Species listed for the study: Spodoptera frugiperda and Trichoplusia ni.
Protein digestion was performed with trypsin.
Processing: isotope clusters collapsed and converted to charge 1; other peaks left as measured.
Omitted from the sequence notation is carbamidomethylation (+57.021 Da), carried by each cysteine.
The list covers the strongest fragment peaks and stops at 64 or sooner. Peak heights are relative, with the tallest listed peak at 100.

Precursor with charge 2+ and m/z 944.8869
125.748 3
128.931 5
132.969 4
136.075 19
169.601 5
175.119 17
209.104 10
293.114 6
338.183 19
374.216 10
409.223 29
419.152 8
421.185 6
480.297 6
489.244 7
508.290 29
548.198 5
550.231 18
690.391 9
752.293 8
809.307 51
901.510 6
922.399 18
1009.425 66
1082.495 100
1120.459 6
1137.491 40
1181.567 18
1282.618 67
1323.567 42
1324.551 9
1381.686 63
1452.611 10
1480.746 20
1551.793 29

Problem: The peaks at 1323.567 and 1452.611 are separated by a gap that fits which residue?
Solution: Taking the difference yields 129.044, in agreement with glutamate (E), residue mass 129.043.

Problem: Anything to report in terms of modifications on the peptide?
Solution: No, none to report.

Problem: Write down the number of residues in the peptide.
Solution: The peptide is 16 residues long.

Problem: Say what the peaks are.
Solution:
m/z 175.12: y1
m/z 421.19: y3
m/z 550.23: y4
m/z 809.31: y7
m/z 922.40: y8
m/z 1009.43: y9
m/z 1323.57: y11
m/z 1452.61: y12
m/z 752.29: b6
m/z 1137.49: b10
m/z 419.15: b4-H2O
m/z 548.20: b5-H2O
m/z 1120.46: b10-NH3
m/z 293.11: YE internal
m/z 136.08: immonium Y

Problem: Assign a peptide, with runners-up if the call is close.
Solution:
- EGSYEWQSIGSDEMDR (99%)

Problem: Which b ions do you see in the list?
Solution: b6 and b10.

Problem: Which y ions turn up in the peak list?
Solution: y1, y3, y4, y7, y8, y9, y11 and y12.